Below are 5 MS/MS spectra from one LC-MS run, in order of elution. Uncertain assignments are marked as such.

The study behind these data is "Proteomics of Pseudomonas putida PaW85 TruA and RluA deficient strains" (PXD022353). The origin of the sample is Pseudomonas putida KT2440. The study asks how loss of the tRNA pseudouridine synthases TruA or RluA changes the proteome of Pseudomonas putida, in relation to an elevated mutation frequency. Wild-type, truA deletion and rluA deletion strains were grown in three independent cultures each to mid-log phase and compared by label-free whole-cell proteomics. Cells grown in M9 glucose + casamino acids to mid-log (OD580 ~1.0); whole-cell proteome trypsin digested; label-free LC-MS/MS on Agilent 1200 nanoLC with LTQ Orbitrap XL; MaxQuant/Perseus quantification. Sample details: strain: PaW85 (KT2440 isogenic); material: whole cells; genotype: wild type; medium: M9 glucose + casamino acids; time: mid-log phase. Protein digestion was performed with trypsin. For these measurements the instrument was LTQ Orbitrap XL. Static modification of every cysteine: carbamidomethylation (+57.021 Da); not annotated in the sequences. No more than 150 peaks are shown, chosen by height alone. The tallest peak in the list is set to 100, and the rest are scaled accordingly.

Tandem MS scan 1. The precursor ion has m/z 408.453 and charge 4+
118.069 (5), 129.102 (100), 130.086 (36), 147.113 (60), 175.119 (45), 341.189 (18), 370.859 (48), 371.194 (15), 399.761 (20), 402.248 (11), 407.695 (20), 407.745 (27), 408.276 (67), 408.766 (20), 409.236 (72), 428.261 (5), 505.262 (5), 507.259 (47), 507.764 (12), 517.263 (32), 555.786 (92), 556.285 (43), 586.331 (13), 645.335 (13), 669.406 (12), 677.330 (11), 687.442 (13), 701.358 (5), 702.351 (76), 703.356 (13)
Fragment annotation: none
Sequence: no confident match
Neutral mass: 1629.783 Da

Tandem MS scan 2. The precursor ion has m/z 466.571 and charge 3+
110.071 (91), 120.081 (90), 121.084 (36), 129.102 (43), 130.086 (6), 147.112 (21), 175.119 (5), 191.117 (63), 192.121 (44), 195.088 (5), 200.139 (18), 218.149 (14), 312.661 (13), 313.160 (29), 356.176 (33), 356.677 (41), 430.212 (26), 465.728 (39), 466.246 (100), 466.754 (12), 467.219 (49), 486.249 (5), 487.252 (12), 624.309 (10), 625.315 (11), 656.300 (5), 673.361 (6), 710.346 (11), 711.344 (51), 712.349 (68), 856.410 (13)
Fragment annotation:
ion	m/z
y1 +K	147.112
y2 +A	218.149
y6	656.300
y8 +SL	856.410
y1-H2O	129.102
y1-NH3	130.086
y2-H2O	200.139
imm(H)	110.071
Sequence: SGNALVSLGEHDAK, probability 85%
Neutral mass: 1396.691 Da

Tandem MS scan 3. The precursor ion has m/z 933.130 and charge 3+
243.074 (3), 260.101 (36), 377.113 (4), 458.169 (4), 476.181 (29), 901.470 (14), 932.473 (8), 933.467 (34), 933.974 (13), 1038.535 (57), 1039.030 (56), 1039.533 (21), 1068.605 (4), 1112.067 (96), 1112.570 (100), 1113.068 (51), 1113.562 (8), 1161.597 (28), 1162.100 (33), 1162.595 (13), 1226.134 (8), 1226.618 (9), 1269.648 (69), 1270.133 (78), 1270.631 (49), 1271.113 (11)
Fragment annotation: none
Sequence: no reliable match
Neutral mass: 2796.368 Da

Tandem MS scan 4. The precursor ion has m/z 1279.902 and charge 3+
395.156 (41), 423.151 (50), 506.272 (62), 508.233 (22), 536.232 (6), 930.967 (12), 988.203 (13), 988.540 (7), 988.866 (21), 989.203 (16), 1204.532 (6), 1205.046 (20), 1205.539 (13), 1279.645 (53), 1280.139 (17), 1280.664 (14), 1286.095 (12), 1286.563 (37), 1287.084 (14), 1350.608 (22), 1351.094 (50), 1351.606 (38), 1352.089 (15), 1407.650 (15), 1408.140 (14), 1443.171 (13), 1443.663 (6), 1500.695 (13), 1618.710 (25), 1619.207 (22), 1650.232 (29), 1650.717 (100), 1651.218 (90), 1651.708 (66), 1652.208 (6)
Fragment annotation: none
Sequence: unknown
Neutral mass: 3836.684 Da

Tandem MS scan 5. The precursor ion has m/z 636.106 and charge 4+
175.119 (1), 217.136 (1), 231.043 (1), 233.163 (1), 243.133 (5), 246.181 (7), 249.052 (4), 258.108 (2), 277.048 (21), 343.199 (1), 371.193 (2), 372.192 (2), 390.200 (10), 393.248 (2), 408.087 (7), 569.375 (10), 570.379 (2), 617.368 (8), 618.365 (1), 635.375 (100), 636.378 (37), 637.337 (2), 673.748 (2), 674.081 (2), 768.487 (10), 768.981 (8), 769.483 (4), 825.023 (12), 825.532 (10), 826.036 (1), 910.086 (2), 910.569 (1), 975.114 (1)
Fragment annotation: none
Sequence: unknown
Neutral mass: 2540.395 Da